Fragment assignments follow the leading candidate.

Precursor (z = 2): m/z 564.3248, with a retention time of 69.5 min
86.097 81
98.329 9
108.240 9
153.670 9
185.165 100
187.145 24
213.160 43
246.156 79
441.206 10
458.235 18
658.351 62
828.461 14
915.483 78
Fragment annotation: 246.156: y2 +AR | 458.235: y4 +PD | 658.351: y6 +SL | 828.461: y8 +GI | 915.483: y9 +S | 213.160: b2 +VL | 441.206: y4-NH3 | 185.165: a2 | 86.097: Imm-L/I
Call: VLSGISLPDAR (high)
Modified residues: none
Molecular formula: C49H86N14O16
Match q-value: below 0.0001

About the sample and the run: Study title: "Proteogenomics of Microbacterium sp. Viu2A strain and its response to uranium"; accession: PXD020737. Sample source (organism): Microbacterium sp. Conditions of this sample: strain: Viu2A. Digestion enzyme: trypsin. Data acquired on Q Exactive HF.